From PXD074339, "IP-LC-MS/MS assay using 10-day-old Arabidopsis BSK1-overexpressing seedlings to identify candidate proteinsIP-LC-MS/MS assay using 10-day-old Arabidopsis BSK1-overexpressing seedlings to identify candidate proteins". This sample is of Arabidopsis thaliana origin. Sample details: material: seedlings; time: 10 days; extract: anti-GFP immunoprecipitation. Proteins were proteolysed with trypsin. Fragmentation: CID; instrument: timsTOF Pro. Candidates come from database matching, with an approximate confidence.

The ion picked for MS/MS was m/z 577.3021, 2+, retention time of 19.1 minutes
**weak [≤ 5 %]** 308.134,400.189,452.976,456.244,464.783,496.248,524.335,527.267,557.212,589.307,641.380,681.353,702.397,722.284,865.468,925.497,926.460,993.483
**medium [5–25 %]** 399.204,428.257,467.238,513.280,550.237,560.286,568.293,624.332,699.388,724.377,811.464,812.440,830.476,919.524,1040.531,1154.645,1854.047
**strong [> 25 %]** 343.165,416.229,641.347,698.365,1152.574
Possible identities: {"LDNLGPQPGSR": "99%"}
Mods: none | Formula: C48H80N16O17 | Calculated monoisotopic mass: 1152.5887 Da | Share of listed intensity explained: 59% | Bond coverage: 6 of 10 | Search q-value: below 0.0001 | Protein's organism: Arabidopsis thaliana | Observed mass: 1152.590 Da | Order taken from the database: P6-Q7, P8-R11
Interpreted peaks: 698.37 = y7, 641.35 = y6, 416.23 = y4, 343.17 = b3, 811.46 = y8, 568.29 = p-H2O++, 1040.53 = y10, 399.20 = y4-NH3, 428.26 = a4, 513.28 = b5, 527.27 = y5-NH3, 456.24 = b4, 925.50 = y9, 496.25 = b5-NH3, 400.19 = int DNLG